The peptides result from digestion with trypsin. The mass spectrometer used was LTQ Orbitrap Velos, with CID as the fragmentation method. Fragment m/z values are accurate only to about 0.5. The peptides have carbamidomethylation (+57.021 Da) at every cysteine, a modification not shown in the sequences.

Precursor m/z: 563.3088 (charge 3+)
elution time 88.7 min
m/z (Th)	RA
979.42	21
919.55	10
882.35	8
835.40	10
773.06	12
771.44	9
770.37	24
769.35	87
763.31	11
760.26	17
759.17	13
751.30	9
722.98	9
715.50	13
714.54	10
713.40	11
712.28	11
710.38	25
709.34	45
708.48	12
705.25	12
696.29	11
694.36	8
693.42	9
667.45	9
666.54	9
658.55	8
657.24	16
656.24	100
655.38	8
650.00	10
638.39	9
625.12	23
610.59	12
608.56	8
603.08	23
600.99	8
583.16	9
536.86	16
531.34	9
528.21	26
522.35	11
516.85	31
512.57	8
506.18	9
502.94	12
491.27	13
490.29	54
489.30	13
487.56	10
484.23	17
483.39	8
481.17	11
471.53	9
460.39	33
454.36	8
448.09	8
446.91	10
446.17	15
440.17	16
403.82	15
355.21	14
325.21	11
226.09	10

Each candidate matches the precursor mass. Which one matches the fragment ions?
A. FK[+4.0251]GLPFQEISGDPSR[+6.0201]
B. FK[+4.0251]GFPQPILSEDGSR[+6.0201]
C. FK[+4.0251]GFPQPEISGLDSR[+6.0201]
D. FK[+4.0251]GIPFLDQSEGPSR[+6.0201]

Candidate B: FK[+4.0251]GFPQPILSEDGSR[+6.0201]. Count the b and y ions that match: 5 for A, 17 for B, 10 for C and 6 for D.

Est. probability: 0.99
Peaks accounted for:
mz,ion
325.21,y3
355.21,b6^2
403.82,b7^2
440.17,y4
460.39,b8^2
484.23,b4
490.29,y9^2
516.85,b9^2
656.24,y6
657.24,y6 M+1
709.34,b6
710.38,b6 M+1
769.35,y7
770.37,y7 M+1
882.35,y8
919.55,b8
979.42,y9